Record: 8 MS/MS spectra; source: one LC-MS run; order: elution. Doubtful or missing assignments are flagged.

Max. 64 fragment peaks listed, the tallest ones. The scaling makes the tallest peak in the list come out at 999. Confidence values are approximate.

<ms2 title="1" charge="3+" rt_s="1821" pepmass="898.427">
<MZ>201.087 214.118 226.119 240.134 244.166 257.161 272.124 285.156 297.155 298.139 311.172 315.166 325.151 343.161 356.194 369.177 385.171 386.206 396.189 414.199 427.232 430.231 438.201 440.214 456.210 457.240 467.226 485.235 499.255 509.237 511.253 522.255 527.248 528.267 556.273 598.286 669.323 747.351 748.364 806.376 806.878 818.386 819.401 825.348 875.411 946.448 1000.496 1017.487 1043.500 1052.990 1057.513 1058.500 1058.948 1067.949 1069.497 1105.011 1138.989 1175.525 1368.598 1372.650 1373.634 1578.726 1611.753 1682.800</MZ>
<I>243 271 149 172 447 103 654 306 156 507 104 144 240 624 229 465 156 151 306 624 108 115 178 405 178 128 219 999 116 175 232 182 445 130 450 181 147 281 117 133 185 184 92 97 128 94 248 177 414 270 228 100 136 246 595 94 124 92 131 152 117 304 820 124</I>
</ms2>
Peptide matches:
* AAEAAAAPAESAAPAAGEEPSK(cam)EEGEPK [0.20]
* AAEAAAAPAESAAPAAGEEPSKEE(cam)GEPK [0.05]
* something unlisted [0.75]
Peak labels, taking the likeliest candidate: 201.087 (int(AE)), 214.118 (int(AAA)), 240.134 (int(AAP)), 244.166 (y2), 272.124 (b3), 285.156 (int(AAAA)), 297.155 (int(PAAG)), 298.139 (int(PAE)), 311.172 (int(AAAP)), 315.166 (a4), 325.151 (b4-H2O), 343.161 (b4), 369.177 (int(APAE)), 385.171 (int(PAES)), 386.206 (a5), 396.189 (b5-H2O), 414.199 (b5), 430.231 (y4), 456.210 (int(PAESA)), 457.240 (a6), 467.226 (b6-H2O), 485.235 (b6), 499.255 (int(EPSK(cam))), 527.248 (int(PAESAA)), 556.273 (b7), 806.376 (y15(2+)), 806.878 (y15(2+) 13C), 1057.513 (y9), 1069.497 (y21(2+)), 1105.011 (y22(2+)), 1611.753 (y15), 1682.800 (y16)

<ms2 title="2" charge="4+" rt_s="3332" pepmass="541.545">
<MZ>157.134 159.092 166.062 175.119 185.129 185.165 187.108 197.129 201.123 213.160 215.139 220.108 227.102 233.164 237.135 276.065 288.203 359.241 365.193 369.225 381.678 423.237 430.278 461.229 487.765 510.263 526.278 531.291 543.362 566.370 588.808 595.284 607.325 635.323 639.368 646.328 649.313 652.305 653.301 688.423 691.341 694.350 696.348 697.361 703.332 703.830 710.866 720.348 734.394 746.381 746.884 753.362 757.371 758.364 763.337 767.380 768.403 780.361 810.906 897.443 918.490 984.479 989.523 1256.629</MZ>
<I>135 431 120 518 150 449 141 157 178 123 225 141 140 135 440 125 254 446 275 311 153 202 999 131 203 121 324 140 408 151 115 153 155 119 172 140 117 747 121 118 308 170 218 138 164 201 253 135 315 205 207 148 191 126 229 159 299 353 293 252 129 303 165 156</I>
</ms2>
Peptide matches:
* VHQLETQN(deam)RALEAELAALR [0.70]
* VHQLETQ(deam)NRALEAELAALR [0.20]
Peak labels, taking the likeliest candidate: 175.119 (y1), 237.135 (b2), 288.203 (y2), 359.241 (y3), 365.193 (b3), 430.278 (y4), 543.362 (y5), 607.325 (b5), 691.341 (b6-NH3), 710.866 (b12(2+)), 746.381 (b13(2+)), 746.884 (b13(2+) 13C), 810.906 (b14(2+))

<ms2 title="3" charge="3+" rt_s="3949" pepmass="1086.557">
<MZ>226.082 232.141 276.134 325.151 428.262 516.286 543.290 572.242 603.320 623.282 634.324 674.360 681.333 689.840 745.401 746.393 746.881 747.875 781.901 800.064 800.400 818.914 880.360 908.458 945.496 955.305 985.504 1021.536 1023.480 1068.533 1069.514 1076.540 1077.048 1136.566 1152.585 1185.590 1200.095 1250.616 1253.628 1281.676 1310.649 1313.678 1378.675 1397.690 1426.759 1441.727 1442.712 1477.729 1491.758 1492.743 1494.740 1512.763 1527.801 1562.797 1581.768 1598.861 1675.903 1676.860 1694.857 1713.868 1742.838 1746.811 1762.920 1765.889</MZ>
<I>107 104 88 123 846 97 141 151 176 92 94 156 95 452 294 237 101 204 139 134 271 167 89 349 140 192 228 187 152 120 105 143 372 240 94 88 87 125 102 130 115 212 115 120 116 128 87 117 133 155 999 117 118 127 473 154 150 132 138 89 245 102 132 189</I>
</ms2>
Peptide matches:
* AITSAQGEHQINQIALSPSGTMLYAASGNAVR via the M+1 peak [0.99]
Formula: C138H226N42O47S; Theoretical neutral mass: 3255.6306 Da; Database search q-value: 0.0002
Peak labels: 516.286 (y5), 603.320 (y6), 674.360 (y7), 681.333 (b13-NH3(2+)), 689.840 (b13(2+)), 745.401 (y8), 746.393 (b14(2+)), 747.875 (y15(2+)), 781.901 (b15(2+)), 908.458 (y9), 1021.536 (y10), 1023.480 (b10), 1136.566 (b11), 1152.585 (y11), 1250.616 (b12), 1253.628 (y12), 1310.649 (y13), 1378.675 (b13), 1397.690 (y14), 1442.712 (y28(2+)), 1477.729 (y15-NH3), 1491.758 (b14), 1494.740 (y15), 1562.797 (b15), 1581.768 (y16), 1675.903 (b16), 1676.860 (y17-H2O), 1694.857 (y17), 1762.920 (b17), 1765.889 (y18)

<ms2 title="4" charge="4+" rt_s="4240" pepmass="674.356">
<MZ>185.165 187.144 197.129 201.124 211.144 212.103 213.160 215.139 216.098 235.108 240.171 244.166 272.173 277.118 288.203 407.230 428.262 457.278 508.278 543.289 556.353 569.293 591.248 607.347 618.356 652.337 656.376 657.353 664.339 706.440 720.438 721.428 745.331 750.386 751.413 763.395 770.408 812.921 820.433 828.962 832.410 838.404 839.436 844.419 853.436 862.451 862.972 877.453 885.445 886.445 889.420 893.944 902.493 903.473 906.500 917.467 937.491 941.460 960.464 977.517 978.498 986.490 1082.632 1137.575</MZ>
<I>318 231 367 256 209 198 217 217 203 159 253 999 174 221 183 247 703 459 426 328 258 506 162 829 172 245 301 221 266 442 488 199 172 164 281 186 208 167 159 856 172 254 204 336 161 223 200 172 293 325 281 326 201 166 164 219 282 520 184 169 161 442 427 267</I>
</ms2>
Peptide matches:
* GKM(ox)EEIANFPVRPSDVWIVTYPK via the M+2 peak [0.90]
Formula: C124H190N30O35S; Theoretical neutral mass: 2691.3731 Da; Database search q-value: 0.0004
Peak labels: 244.166 (y2), 407.230 (y3), 508.278 (y4), 591.248 (b5), 607.347 (y5), 720.438 (y6), 828.962 (y14(2+)), 844.419 (b15(2+)), 885.445 (b16-NH3(2+)), 889.420 (b8), 893.944 (b16(2+)), 902.493 (y15(2+)), 906.500 (y7)

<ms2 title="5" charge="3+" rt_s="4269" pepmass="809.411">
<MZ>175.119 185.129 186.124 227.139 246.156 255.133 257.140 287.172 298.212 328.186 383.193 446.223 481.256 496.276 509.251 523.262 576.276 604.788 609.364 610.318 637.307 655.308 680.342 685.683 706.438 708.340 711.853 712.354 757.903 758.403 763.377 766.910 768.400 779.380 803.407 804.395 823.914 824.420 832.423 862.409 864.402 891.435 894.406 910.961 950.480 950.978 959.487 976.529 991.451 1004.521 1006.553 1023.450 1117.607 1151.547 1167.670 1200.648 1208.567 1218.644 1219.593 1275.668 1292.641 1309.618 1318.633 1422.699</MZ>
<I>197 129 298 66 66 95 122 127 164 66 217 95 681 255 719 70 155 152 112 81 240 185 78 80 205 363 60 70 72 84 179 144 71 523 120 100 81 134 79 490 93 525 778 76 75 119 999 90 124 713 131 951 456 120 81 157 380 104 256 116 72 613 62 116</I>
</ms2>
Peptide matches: none found

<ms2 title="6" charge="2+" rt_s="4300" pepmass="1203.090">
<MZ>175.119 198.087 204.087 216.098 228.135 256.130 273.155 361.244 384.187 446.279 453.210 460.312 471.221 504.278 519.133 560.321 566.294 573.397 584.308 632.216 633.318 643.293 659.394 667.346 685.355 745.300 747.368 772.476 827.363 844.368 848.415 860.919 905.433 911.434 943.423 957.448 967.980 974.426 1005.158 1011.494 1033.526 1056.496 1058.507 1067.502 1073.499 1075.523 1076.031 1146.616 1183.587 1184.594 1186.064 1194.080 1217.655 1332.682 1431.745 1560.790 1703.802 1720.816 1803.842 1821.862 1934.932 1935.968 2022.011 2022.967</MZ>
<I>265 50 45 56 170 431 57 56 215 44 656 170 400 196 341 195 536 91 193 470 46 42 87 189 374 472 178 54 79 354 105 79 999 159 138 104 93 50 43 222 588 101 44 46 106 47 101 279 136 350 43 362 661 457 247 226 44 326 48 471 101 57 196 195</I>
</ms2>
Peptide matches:
* (fo)-QVQSLTC(cam)EVDALKGTNESLER [0.90]
Formula: C98H165N29O39S; Theoretical neutral mass: 2404.1540 Da; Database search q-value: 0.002
Peak labels: 175.119 (y1), 198.087 (int(QS-H2O)), 216.098 (int(QS)), 228.135 (a2), 256.130 (b2), 384.187 (b3), 453.210 (b4-H2O), 471.221 (b4), 504.278 (y4), 566.294 (b5-H2O), 584.308 (b5), 633.318 (y5), 667.346 (b6-H2O), 685.355 (b6), 747.368 (y6), 827.363 (b7-H2O), 848.415 (y7), 860.919 (y15(2+)), 905.433 (y8), 911.434 (y16(2+)), 967.980 (y17(2+)), 974.426 (b8), 1011.494 (y18(2+)), 1033.526 (y9), 1073.499 (b9), 1075.523 (y19(2+)), 1076.031 (y19(2+) 13C), 1146.616 (y10), 1194.080 (precursor-H2O(2+)), 1217.655 (y11), 1332.682 (y12), 1431.745 (y13), 1560.790 (y14), 1703.802 (y15-NH3), 1720.816 (y15), 1803.842 (y16-H2O), 1821.862 (y16), 1934.932 (y17), 2022.011 (y18)

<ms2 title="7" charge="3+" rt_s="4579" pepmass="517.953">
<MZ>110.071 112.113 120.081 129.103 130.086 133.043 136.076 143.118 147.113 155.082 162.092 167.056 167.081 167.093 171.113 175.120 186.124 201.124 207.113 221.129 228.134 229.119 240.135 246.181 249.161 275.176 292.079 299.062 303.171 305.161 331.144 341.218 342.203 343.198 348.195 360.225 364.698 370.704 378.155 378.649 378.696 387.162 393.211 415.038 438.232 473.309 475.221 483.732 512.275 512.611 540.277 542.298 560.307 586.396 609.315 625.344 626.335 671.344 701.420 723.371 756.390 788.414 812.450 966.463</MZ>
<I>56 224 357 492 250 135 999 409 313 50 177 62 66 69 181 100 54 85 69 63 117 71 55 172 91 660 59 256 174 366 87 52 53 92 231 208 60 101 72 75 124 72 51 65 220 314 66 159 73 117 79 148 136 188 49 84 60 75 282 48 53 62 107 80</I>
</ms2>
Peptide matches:
* (+26)-YLKEYQDLLNVK [0.85]
* something unlisted [0.15]
Theoretical neutral mass: 1550.8344 Da; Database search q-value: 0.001
Peak labels: 129.103 (y1-H2O), 130.086 (y1-NH3), 136.076 (Y immonium), 147.113 (y1), 162.092 (a1), 201.124 (int(DL-CO)), 228.134 (int(LN)), 229.119 (int(DL)), 246.181 (y2), 275.176 (a2), 303.171 (b2), 341.218 (int(LLN)), 342.203 (int(DLL)), 343.198 (y3-NH3), 360.225 (y3), 473.309 (y4), 475.221 (b7-NH3(2+)), 483.732 (b7(2+)), 512.275 (precursor-NH3(3+)), 512.611 (precursor-NH3(3+) 13C), 540.277 (b8(2+)), 542.298 (b4-H2O), 560.307 (b4), 586.396 (y5), 625.344 (y10(2+)), 701.420 (y6), 723.371 (b5), 812.450 (y7-NH3), 966.463 (b7)

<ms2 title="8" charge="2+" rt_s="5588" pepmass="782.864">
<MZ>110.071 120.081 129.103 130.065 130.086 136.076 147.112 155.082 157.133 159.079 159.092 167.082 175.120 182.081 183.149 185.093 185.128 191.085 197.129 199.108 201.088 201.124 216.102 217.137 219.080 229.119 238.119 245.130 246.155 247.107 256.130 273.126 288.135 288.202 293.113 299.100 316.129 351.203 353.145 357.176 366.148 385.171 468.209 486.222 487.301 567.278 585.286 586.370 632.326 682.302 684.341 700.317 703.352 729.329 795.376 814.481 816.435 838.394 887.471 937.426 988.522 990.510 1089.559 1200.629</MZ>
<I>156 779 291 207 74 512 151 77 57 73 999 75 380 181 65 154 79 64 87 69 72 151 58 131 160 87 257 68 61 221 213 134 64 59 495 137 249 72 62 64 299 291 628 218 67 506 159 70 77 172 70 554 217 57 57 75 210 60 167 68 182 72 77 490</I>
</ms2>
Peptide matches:
* (+26)-ASAETVDPASLWEY [0.90]
Theoretical neutral mass: 1563.7093 Da; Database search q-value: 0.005
Peak labels: 136.076 (Y immonium), 159.092 (W immonium), 167.082 (b2-H2O), 182.081 (y1), 185.093 (b2), 201.088 (int(AE)), 201.124 (int(TV)), 238.119 (b3-H2O), 256.130 (b3), 288.135 (int(WE-CO)), 293.113 (y2-H2O), 316.129 (int(WE)), 357.176 (a4), 385.171 (b4), 468.209 (b5-H2O), 486.222 (b5), 567.278 (b6-H2O), 585.286 (b6), 682.302 (b7-H2O), 684.341 (int(PASLWE)), 700.317 (b7), 937.426 (b10-H2O)

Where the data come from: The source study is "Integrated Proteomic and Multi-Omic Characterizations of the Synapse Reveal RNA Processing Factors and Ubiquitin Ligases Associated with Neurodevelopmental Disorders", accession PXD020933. Species listed for the study: Homo sapiens and Mus musculus. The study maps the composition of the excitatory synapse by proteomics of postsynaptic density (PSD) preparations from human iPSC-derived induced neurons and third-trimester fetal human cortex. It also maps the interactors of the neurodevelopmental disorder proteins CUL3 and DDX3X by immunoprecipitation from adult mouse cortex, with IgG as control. Conditions of this sample: strain: hiPSC-derived induced neurons; material: induced neurons; time: 3 weeks; extract: postsynaptic density fraction. The digestion used trypsin. How were the spectra acquired? On Q Exactive, using HCD.